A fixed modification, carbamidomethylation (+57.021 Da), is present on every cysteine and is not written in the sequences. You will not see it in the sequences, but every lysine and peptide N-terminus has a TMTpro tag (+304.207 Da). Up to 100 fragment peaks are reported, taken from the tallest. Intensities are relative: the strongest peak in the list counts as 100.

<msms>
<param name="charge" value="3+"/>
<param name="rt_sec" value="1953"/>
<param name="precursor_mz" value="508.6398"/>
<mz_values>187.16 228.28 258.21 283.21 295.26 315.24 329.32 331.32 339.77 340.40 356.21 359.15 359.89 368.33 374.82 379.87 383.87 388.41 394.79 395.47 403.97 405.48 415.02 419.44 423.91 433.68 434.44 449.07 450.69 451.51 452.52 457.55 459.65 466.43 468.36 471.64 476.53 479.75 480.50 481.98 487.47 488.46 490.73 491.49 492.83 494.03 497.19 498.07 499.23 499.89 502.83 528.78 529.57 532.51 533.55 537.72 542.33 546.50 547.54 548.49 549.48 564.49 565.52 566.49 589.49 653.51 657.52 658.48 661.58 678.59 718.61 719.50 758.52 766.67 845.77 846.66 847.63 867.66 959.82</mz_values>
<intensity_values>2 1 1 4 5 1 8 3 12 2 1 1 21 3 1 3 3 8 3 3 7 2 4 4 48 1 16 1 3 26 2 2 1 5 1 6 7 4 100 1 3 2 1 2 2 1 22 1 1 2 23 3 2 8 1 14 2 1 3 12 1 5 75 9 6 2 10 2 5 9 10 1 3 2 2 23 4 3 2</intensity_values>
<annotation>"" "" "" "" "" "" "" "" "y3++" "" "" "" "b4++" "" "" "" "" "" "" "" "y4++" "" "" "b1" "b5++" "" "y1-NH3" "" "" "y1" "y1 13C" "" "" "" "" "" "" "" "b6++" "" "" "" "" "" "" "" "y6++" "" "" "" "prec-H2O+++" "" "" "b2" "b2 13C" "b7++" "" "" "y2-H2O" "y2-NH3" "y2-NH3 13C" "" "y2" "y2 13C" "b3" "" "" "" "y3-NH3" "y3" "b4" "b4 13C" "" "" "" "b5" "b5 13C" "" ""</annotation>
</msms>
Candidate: NIGEQLNK - near certain
Calculated mass: 1522.8964 Da; Mass error: +0.7 ppm; From protein: TRAF family member-associated NF-kappa-B activator (TANK, Q92844); Position in protein: 4-11; Species: Homo sapiens; Order taken from the database: none

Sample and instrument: Sample from Homo sapiens. The study maps protein targets of stereochemically defined, alkyne-tagged tryptoline acrylamide electrophiles (stereoprobes) in human cancer cells. It combines protein-directed and cysteine-directed activity-based protein profiling of compound-treated cells. Each run appears to combine several compound treatments in one multiplexed sample. Sample details: strain: Ramos; material: cells. The digest was prepared with trypsin. Fragmentation by CID. Fragment m/z values are accurate only to about 0.5.